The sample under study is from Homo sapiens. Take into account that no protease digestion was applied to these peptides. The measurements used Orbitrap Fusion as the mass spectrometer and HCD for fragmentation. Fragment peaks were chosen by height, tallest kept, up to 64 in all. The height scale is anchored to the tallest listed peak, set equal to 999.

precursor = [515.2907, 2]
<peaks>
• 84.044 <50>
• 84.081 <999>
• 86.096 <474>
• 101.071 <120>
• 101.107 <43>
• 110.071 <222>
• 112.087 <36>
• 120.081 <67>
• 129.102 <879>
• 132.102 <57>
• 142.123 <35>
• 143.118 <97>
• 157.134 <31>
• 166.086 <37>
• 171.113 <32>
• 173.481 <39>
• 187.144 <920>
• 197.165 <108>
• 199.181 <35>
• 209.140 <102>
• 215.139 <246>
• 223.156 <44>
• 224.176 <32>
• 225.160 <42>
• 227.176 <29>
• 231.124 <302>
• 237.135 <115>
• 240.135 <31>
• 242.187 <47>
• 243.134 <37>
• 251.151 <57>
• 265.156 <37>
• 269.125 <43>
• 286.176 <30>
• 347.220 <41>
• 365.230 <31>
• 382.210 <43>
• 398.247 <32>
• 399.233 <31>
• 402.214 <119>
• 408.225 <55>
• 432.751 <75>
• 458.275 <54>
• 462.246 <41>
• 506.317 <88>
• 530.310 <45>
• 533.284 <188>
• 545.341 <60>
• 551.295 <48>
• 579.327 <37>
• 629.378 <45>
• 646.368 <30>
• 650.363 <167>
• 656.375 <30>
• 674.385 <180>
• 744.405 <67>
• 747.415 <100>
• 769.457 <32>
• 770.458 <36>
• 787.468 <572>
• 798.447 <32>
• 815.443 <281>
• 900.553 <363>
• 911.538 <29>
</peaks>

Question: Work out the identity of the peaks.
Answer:
166.086  y1 +F
265.156  y2 +V
402.214  y3 +H
530.310  y4 +K
629.378  y5 +V
744.405  y6 +D
815.443  y7 +A
408.225  y7 2+
215.139  b2 +TL
286.176  b3 +A
432.751  b8 2+
747.415  b7-H2O
187.144  a2
365.230  internal VKH
84.081  imm K-NH3
86.096  imm L/I
101.107  imm K
110.071  imm H
120.081  imm F

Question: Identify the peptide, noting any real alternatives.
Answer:
1) TLADVKHVF	99%